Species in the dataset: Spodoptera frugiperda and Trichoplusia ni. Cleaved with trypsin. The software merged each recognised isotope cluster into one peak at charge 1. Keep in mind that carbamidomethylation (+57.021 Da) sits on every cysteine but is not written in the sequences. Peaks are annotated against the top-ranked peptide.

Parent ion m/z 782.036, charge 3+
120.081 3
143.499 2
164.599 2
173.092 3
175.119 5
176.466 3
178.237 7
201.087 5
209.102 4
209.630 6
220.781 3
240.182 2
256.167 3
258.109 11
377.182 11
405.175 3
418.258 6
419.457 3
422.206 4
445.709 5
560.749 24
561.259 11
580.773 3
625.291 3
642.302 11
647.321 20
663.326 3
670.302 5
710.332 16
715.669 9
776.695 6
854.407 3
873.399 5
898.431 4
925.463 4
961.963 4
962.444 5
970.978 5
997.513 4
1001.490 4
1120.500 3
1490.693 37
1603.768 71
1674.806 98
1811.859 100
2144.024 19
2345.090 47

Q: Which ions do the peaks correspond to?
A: 120.081 immonium F; 173.092 a2; 175.119 y1; 201.087 b2; 209.102 int. HA; 209.630 y3^2; 256.167 int. ALA; 258.109 b3; 377.182 a4; 405.175 b4; 418.258 y3; 445.709 y8^2; 560.749 y10^2; 642.302 a6; 647.321 y5; 663.326 b13^2; 670.302 b6; 710.332 y13^2; 854.407 b8; 925.463 b9; 961.963 y18-NH3^2; 1120.500 y10; 1490.693 y14; 1603.768 y15; 1674.806 y16; 1811.859 y17; 2144.024 y20

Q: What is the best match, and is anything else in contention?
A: AEGFQHALAALDTEAGDNDSRR
Confidence: confident